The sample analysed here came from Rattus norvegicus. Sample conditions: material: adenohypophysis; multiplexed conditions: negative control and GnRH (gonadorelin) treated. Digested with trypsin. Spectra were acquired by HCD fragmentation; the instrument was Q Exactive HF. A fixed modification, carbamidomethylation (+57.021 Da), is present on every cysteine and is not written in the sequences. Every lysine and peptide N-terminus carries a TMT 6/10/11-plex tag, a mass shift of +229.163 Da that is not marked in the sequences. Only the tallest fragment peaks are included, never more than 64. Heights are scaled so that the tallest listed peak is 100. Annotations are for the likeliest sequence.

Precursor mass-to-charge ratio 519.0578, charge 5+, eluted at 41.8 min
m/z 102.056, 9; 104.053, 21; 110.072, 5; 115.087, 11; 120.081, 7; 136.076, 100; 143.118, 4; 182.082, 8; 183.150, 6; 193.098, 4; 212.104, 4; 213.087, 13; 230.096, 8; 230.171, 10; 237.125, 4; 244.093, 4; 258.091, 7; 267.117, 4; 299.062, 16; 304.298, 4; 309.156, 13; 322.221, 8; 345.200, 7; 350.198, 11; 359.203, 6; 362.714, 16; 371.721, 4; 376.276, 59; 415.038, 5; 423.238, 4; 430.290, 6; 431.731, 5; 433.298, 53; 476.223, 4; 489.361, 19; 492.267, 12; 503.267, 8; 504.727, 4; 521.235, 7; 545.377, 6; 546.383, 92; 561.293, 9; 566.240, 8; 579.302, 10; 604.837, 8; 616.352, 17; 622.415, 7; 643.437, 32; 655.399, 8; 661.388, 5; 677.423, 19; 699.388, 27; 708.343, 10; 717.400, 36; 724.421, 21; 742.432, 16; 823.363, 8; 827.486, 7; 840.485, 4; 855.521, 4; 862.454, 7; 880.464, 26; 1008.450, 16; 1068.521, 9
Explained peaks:
| m/z | ion |
|---|---|
| 102.06 | imm E |
| 120.08 | imm F |
| 136.08 | imm Y |
| 212.10 | internal PN |
| 213.09 | internal PD |
| 230.10 | internal PC-CO |
| 230.17 | cleaved tag |
| 244.09 | internal DQ |
| 258.09 | internal PC |
| 309.16 | internal PPN |
| 322.22 | y4 2+ |
| 345.20 | b1 |
| 376.28 | y1 |
| 433.30 | y2 |
| 492.27 | b2 |
| 521.24 | internal PDPPN |
| 546.38 | y3 |
| 561.29 | b3-H2O |
| 566.24 | internal PPNPC |
| 579.30 | b3 |
| 604.84 | y9 2+ |
| 643.44 | y4 |
| 708.34 | b4 |
| 823.36 | b5 |
| 1008.45 | b7 |
Peptide matches:
- DFSEDQGYPDPPNPCPLGK	99%
Elemental formula: C109[13C]8H173N25[15N]2O37S
Calculated mass: 2590.2415 Da
Explained intensity: 56%
Bond coverage: 11 of 18
Residues the ladder does not order: Q6-G7, Y8-D10, P11-C15
Probably co-isolated: DTGITYMGIK/3 at m/z 519.63, with y2 489.36, b3 503.27, b4 616.35, y4 677.42, b5 717.40, y5 840.49, b6 880.46, b8 1068.52